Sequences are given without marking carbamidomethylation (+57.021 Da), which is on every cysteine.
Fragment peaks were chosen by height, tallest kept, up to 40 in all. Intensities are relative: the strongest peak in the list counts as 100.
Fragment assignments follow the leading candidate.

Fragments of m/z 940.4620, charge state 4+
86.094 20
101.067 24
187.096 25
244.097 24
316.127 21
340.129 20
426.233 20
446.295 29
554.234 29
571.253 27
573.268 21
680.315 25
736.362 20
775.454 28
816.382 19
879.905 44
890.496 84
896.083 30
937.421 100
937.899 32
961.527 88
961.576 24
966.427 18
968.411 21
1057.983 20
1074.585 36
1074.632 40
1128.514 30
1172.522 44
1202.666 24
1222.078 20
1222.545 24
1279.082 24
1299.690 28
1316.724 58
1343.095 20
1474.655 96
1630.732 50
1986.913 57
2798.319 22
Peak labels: imm L/I at 86.09 | y4 at 446.30 | b9++ at 573.27 | b11++ at 680.32 | y7 at 775.45 | b15++ at 879.91 | y8 at 890.50 | b16++ at 937.42 | y9 at 961.53 | b18++ at 1057.98 | y10 at 1074.59 | b9-NH3 at 1128.51 | b20++ at 1172.52 | y11 at 1202.67 | b21++ at 1222.08 | b22++ at 1279.08 | y12-NH3 at 1299.69 | y12 at 1316.72 | b23++ at 1343.10 | b12 at 1474.66 | b14 at 1630.73 | b17 at 1986.91 | b24 at 2798.32
Shortlist: {"MFNRPNRNDVDDGVQDIQNDVNQLADSLESVLK": "near certain"}
PTMs: none
Monoisotopic mass: 3757.7966 Da
Mass error: +5.9 ppm
Residues the ladder does not order: M1-D9, V10-D11, G13-V14, N19-D20, S27-E29, S30-K33

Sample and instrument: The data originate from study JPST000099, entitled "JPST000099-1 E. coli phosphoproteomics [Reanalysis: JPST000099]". The material is from Escherichia coli. The sample: extract: phosphopeptide enrichment. Digestion enzyme: trypsin. Note that the instrument was TripleTOF 5600.